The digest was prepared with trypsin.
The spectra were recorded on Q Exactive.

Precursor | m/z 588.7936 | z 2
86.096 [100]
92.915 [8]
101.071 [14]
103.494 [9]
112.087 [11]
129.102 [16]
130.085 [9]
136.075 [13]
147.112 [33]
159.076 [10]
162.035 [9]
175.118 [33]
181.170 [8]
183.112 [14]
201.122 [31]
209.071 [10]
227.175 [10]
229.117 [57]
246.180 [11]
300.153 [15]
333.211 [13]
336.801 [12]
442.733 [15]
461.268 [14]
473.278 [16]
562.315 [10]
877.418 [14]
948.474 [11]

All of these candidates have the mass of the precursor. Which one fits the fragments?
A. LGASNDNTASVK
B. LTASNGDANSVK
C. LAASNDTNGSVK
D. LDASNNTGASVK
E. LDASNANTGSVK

Answer: D (LDASNNTGASVK). Ion matches (b and y): 3 for A, 3 for B, 3 for C, 8 for D and 6 for E.

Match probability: 99%
Peak annotations: 86.096 imm(L/I), 129.102 y1-18, 130.085 y1-17, 147.112 y1, 159.076 int(AS), 201.122 a2, 229.117 b2, 246.180 y2, 300.153 b3, 333.211 y3, 461.268 y5, 562.315 y6, 948.474 y10